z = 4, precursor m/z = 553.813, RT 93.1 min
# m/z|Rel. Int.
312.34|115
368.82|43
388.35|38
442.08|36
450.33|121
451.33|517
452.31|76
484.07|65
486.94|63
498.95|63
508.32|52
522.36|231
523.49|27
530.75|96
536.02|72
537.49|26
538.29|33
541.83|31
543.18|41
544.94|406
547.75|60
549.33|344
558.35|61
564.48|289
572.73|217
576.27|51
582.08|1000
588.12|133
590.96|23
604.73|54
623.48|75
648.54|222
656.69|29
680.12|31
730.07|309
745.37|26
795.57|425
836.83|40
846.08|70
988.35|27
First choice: (tmtpro)-LIVDHNIADYMTAK(tmtpro) - 0.99
Modified residues: a TMTpro tag on the N-terminus and a TMTpro tag on K14
Formula: C87[13C]14H164N20[15N]4O28S
Monoisotopic mass: 2211.2219 Da
Taxon: Homo sapiens
Observed mass: 2211.223 Da
Fragment annotation: 451.33 (y1 +K(tmtpro)) | 522.36 (y2 +A) | 623.48 (y3 +T) | 312.34 (y3^2+) | 745.37 (b4) | 498.95 (b6^2+ +HN) | 590.96 (b8^2+ +IA) | 648.54 (b9^2+ +D) | 730.07 (b10^2+ +Y) | 795.57 (b11^2+ +M) | 846.08 (b12^2+ +T) | 582.08 (b8-H2O^2+) | 549.33 (prec-H2O^4+) | 452.31 (y1 13C) | 523.49 (y2 13C)

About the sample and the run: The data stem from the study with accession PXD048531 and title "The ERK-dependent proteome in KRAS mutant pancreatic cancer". The sample was prepared from Homo sapiens. Urea lysis, reduction/alkylation, LysC/trypsin digestion, TMTpro 16-plex labelling, high-pH RP fractionation (24 proteome fractions; Fe-NTA then TiO2 phosphoenrichment), nanoLC C18 120 min on Orbitrap Fusion Lumos, SPS-MS3 for proteome, HCD MS2 for phosphoproteome. The sample: material: cultured cells; health: pancreatic ductal adenocarcinoma (KRAS mutant); extract: total peptides (global proteome); multiplexed conditions: SCH772984 1 uM vs vehicle (DMSO), 1 h and 24 h; fraction: 15. The sample was digested using trypsin. These are CID spectra acquired on Orbitrap Fusion Lumos. Fragment masses are of low resolution, good to about 0.5 m/z.